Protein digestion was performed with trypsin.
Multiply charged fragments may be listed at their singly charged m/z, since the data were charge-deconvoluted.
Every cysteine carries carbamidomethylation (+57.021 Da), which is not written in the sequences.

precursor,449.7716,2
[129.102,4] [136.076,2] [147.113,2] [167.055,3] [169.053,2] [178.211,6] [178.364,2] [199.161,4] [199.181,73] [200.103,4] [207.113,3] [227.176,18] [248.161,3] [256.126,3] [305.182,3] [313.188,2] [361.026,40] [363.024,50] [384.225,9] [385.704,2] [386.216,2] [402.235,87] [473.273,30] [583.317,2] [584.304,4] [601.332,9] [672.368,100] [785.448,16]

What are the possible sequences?
IIAQAPGTK
Chance of being right: 99%
Not ruled out: nothing close

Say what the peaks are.
ion	m/z
y1-H2O	129.10
y1	147.11
a2	199.18
internal AQ	200.10
b2	227.18
y2	248.16
y3	305.18
internal IAQ	313.19
y4-H2O	384.23
y4	402.24
y5	473.27
y6-H2O	583.32
y6-NH3	584.30
y6	601.33
y7	672.37
y8	785.45

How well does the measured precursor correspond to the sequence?
+0.3 ppm, based on a calculated m/z of 449.7715.

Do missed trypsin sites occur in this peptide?
No.